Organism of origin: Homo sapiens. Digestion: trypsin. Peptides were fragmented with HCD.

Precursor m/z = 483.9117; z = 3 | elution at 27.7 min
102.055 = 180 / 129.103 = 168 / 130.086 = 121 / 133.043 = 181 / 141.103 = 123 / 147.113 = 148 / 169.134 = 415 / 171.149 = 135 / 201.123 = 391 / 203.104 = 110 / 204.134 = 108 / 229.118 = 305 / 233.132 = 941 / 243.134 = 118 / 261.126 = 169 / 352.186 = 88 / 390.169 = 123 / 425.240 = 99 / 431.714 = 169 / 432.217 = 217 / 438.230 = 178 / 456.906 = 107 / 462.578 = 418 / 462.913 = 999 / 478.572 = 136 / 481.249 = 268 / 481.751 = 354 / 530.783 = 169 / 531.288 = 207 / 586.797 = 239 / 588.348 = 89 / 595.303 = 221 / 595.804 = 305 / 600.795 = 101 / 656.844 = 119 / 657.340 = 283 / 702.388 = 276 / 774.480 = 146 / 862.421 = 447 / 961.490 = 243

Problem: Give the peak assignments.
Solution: 233.13 [a2], 862.42 [y7], 462.58 [parent-CH4SO³⁺], 595.80 [y10²⁺ isotope], 702.39 [y6], 481.25 [y8²⁺], 961.49 [y8], 586.80 [y10-NH3²⁺], 595.30 [y10²⁺], 531.29 [y9²⁺ isotope], 133.04 [C(cam) immonium], 102.06 [E immonium], 530.78 [y9²⁺], 261.13 [b2], 431.71 [y7²⁺], 129.10 [y1-H2O], 147.11 [y1], 390.17 [b3], 130.09 [y1-NH3], 204.13 [y2], 425.24 [b4-CH4SO], 588.35 [y5]

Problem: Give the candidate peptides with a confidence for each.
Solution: M[Oxidation]IEVVC[Carbamidomethyl]NDRLGK, probability 0.99

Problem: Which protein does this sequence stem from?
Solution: Ubiquitin-like protein 5 (UBL5, Q9BZL1), residues 1 to 12.